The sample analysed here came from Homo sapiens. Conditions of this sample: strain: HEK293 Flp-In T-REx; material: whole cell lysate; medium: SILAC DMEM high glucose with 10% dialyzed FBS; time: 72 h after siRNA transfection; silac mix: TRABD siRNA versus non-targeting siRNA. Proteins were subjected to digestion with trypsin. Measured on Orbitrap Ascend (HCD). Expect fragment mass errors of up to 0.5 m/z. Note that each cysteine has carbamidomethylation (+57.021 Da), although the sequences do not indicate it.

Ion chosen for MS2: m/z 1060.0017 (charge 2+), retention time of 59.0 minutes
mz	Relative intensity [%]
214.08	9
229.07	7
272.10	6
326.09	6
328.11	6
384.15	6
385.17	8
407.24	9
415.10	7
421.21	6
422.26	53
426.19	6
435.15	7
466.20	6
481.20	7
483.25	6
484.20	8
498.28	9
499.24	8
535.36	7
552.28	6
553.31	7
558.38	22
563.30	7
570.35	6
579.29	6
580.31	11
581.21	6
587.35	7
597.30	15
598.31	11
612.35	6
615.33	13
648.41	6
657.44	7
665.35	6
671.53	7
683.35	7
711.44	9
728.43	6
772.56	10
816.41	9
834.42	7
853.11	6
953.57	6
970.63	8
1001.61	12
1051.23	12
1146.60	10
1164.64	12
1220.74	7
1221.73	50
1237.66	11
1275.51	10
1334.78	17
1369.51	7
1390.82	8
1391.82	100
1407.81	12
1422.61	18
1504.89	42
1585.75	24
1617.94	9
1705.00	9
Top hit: VGDYVYFENSSSNPYLVR[Label:13C(6)15N(4)]
Confidence: 85%
Mods: a heavy SILAC label on R18 | Error: -2.1 ppm | Intensity explained: 16% | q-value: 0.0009
Fragment ions: 272.10 = b3, 407.24 = a4, 435.15 = b4, 657.44 = y5, 816.41 = a7, 1001.61 = y17-H2O 2+, 1051.23 = precursor-H2O 2+, 1146.60 = y10, 1275.51 = y11, 1422.61 = y12, 1585.75 = y13